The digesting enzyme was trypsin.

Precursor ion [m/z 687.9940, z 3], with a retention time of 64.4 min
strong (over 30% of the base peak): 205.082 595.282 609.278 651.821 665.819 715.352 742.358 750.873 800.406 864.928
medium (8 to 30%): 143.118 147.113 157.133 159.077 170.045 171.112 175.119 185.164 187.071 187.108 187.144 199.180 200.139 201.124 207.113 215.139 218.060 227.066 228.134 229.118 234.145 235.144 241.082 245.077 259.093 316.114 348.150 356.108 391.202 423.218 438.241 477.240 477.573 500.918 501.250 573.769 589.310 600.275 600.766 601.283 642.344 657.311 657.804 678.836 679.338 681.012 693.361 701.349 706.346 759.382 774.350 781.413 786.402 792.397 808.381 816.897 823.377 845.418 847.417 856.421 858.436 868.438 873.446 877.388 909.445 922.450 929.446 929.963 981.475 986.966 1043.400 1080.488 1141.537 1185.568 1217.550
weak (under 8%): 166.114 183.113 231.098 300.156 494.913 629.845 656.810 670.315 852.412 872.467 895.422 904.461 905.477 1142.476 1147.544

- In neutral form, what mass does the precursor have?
  Evaluating 3 × (m/z − 1.00728) gives 2060.960 Da.

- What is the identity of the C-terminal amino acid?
  Alanine, symbol A.

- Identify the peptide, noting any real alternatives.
  C(+57.02)GSGPVHISGQHLVAVEEDA
Confidence: 0.99

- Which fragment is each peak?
  int. VA-CO 143.118
int. VA 171.112
int. IS-H2O 183.113
y2-H2O+ 187.071
int. IS 201.124
y2+ 205.082
b2+ 218.060
int. ED-H2O 227.066
int. VE 229.118
int. EE-CO 231.098
int. EE-H2O 241.082
int. ED 245.077
int. EE 259.093
int. AVE 300.156
y3-H2O+ 316.114
b7++ 348.150
b12-H2O++ 600.275
b12-NH3++ 600.766
b12++ 609.278
b13-H2O++ 656.810
b13-NH3++ 657.311
b13++ 665.819
b14-H2O++ 706.346
b14++ 715.352
b15-NH3++ 742.358
b15++ 750.873
b16++ 800.406
b8+ 808.381
y8+ 845.418
b17-NH3++ 856.421
b17++ 864.928
b18++ 929.446
b19++ 986.966
b11+ 1080.488
b12+ 1217.550

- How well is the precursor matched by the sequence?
  Since the calculated m/z is 687.9935, the error works out to +0.8 ppm.

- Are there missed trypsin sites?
  None were missed.

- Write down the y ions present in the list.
  y2 and y8.